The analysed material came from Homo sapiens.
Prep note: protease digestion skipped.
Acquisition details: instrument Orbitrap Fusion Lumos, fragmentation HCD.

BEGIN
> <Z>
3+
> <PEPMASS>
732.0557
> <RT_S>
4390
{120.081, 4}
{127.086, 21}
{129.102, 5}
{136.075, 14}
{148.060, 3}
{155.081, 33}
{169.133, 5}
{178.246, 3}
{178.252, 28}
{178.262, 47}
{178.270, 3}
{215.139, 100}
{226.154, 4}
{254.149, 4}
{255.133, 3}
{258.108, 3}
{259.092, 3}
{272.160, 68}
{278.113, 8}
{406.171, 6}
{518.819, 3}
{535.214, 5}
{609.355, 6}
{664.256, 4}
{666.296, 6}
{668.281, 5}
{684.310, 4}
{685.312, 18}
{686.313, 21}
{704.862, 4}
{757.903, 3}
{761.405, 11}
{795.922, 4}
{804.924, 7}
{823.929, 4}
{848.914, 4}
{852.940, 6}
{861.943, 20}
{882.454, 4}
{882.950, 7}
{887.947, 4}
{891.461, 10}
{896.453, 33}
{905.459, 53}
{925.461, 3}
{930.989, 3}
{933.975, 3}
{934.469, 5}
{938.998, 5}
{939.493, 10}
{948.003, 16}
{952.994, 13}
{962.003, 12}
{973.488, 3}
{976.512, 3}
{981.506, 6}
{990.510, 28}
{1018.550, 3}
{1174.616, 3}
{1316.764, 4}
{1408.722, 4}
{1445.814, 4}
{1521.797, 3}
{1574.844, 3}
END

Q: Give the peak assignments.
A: y2 +PV (215.139), y3 +G (272.160), b2 +YN (278.113), b3 +Q (406.171), b4 +E (535.214), b5 +E (664.256), b9 (1174.616), b11 +YA (1408.722), b11++ (704.862), b12 +L (1521.797), b12++ (761.405), b13++ +S (804.924), b14++ +N (861.943), b15++ +S (905.459), b16++ +I (962.003), b17++ +G (990.510), y3-H2O (254.149), b13-H2O++ (795.922), b14-H2O++ (852.940), b15-H2O++ (896.453), b16-H2O++ (952.994), b17-H2O++ (981.506), internal GP-CO (127.086), internal GP (155.081), internal QE (258.108), internal EE (259.092), Imm-Y (136.075)

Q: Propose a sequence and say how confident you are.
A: YNQEEKILRYALSNSIGPV
Confidence: 99%

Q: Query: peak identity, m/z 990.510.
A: You are looking at b17++ at m/z 990.510, which corresponds to the first 17 residues (YNQEEKILRYALSNSIG), charge 2+.